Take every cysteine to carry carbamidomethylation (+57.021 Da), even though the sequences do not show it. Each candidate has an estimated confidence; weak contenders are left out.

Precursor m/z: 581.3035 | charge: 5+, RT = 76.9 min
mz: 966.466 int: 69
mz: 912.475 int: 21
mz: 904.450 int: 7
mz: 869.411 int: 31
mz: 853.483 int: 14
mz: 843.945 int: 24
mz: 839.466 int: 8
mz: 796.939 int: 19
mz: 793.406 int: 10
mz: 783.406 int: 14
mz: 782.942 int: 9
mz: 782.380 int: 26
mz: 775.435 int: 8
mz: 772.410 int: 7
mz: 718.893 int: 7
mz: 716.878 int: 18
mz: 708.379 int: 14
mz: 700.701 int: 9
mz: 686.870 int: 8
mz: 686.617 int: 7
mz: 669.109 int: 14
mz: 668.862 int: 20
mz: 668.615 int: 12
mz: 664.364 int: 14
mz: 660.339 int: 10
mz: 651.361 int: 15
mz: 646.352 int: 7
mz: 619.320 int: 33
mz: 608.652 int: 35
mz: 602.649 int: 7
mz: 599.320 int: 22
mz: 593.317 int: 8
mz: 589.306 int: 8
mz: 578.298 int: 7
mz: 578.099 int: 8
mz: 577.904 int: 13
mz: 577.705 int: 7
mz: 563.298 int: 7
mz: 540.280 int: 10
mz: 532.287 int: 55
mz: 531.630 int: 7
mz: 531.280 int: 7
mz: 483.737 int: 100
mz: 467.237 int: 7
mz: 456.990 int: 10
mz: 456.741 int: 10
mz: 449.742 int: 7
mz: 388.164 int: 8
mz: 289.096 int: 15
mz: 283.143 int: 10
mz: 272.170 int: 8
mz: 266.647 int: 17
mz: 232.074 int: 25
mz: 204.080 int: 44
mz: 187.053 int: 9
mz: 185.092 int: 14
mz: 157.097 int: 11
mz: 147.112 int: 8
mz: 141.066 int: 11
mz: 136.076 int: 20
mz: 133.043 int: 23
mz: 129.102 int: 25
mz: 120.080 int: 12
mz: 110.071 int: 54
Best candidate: CAGVTVSKLTLN(+0.98)RN(+0.98)GLHLPSYSPYPR, probability 85%; alternatively none of these, probability 15%
PTMs: deamidation on N12 and deamidation on N14
Calculated monoisotopic mass: 2901.4807 Da
Precursor mass error: +0.1 ppm
Share of listed intensity explained: 67%
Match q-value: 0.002
Residues whose order the peaks leave open: C1-A2, T5-V6, S7-K8, L9-L16, P23-Y24, P25-R26
Labelled peaks: [(483.737, "y8^2+"), (966.466, "y8"), (532.287, "y4"), (110.071, "imm H"), (204.080, "a2"), (608.652, "b17^3+"), (619.320, "y5"), (869.411, "y7"), (782.380, "y6"), (129.102, "GV-CO internal"), (232.074, "b2"), (843.945, "b16^2+"), (133.043, "a1"), (912.475, "b17^2+"), (136.076, "imm Y"), (266.647, "y4^2+"), (289.096, "b3"), (185.092, "PS internal"), (577.904, "p-NH3^5+"), (157.097, "GV internal"), (540.280, "y9^2+"), (700.701, "y18^3+"), (578.099, "p-NH3^5+ iso1"), (388.164, "b4"), (272.170, "y2"), (578.298, "p-NH3^5+ iso2"), (772.410, "y20^3+"), (531.280, "y9-H2O^2+"), (577.705, "p-H2O^5+"), (449.742, "b9-H2O^2+"), (646.352, "b18^3+")]

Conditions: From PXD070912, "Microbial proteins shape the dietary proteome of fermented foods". Bead-beating lysis in 5% SDS, S-Trap digestion with trypsin, 1 µg peptides on 75 cm PepMap C18 nanoLC, 140 min gradient, Orbitrap Exploris 480 DDA top-15. Sample details: material: tempeh; extract: SDS lysate, S-Trap tryptic peptides. The proteins were cleaved with trypsin. The measurements used Orbitrap Exploris 480 as the mass spectrometer and HCD for fragmentation.